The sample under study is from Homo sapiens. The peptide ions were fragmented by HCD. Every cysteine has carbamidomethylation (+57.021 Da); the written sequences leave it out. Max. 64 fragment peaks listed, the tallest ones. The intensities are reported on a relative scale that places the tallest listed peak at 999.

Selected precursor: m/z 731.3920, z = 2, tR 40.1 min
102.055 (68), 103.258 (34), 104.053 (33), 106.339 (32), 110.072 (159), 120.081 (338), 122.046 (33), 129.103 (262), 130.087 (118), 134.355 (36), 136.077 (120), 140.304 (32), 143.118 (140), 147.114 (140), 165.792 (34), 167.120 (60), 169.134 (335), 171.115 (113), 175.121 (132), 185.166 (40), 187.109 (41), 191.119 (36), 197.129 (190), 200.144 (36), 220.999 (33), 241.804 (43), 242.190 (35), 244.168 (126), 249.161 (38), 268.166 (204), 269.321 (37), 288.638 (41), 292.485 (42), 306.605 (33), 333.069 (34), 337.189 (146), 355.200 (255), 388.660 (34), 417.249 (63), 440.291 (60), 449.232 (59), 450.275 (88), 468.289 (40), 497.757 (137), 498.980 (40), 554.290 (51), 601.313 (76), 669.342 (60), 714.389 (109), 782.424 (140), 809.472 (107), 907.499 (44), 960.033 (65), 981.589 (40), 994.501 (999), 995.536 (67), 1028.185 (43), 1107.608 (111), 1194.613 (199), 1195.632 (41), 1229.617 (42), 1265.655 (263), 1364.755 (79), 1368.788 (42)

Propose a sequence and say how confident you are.
PVASLPDLHDIER
Confidence in the match: confident, 99%
Other candidates: none

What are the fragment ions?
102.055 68 imm(E)
103.258 34 none
104.053 33 none
106.339 32 none
110.072 159 imm(H)
120.081 338 none
122.046 33 none
129.103 262 none
130.087 118 none
134.355 36 none
136.077 120 none
140.304 32 none
143.118 140 int. VA-CO
147.114 140 none
165.792 34 none
167.120 60 none
169.134 335 a_2
171.115 113 int. VA
175.121 132 y_1
185.166 40 none
187.109 41 none
191.119 36 none
197.129 190 b_2
200.144 36 none
220.999 33 none
241.804 43 none
242.190 35 none
244.168 126 none
249.161 38 none
268.166 204 b_3
269.321 37 none
288.638 41 none
292.485 42 none
306.605 33 none
333.069 34 none
337.189 146 b_4-H2O
355.200 255 b_4
388.660 34 none
417.249 63 y_3
440.291 60 a_5
449.232 59 y_7²⁺
450.275 88 b_5-H2O
468.289 40 b_5
497.757 137 y_8²⁺
498.980 40 none
554.290 51 y_9²⁺
601.313 76 none
669.342 60 y_5
714.389 109 none
782.424 140 y_6
809.472 107 none
907.499 44 none
960.033 65 none
981.589 40 none
994.501 999 y_8
995.536 67 none
1028.185 43 none
1107.608 111 y_9
1194.613 199 y_10
1195.632 41 none
1229.617 42 none
1265.655 263 y_11
1364.755 79 none
1368.788 42 none

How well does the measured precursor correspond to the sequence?
A theoretical m/z of 731.3884 puts the error at +4.9 ppm.

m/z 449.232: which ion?
The peak at m/z 449.232 is the ion y_7²⁺, which here means the last 7 residues (DLHDIER), charge 2+.

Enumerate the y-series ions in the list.
y1, y3, y5, y6, y7, y8, y9, y10 and y11.

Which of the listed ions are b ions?
b2, b3, b4 and b5.